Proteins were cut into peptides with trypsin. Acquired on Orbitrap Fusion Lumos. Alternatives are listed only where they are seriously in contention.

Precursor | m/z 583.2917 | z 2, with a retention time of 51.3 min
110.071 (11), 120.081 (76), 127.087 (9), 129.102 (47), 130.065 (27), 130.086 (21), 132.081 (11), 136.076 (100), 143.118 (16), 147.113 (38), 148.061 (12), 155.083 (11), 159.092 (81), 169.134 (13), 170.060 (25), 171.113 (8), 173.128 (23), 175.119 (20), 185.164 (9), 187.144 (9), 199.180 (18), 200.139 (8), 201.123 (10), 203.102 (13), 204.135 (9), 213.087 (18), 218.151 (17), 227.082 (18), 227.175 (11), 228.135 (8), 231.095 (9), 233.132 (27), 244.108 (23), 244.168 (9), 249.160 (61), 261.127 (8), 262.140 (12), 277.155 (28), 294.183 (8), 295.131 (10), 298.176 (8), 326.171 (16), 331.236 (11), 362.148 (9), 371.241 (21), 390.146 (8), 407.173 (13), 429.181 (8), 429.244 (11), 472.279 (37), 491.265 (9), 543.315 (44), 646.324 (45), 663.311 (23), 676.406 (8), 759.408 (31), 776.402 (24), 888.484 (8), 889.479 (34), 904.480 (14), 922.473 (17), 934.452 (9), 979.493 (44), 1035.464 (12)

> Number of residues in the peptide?
10 residues long.

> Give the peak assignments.
* 129.102 = y1-H2O
* 130.086 = y1-NH3
* 136.076 = imm Y
* 147.113 = y1
* 159.092 = imm W
* 200.139 = y2-H2O
* 201.123 = y2-NH3
* 218.151 = y2
* 244.108 = b2
* 326.171 = PDI internal
* 331.236 = y3
* 407.173 = b3
* 429.181 = ICPD internal
* 543.315 = y5
* 646.324 = y6
* 759.408 = y7
* 922.473 = y8
* 979.493 = y9

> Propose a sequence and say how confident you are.
  WGYICPDIAK (99%)